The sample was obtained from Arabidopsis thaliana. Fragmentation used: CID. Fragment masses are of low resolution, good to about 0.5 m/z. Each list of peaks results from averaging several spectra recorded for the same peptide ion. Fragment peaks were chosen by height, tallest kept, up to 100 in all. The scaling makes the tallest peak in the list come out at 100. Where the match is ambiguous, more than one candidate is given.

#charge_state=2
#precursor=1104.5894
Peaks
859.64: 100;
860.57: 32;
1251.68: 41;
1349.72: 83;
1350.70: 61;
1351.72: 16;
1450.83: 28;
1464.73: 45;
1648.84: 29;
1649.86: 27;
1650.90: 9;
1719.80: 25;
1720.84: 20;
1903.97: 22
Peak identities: y12 (1349.72), y13 (1464.73), y15 (1648.84), y16 (1719.80), b6 (859.64), b6 isotope (860.57), y12 isotope (1350.70), y15 isotope (1649.86), y16 isotope (1720.84)
Best candidate: [iTRAQ8plex]-LAALADVYVNDAFGTAHR
Conf.: 60%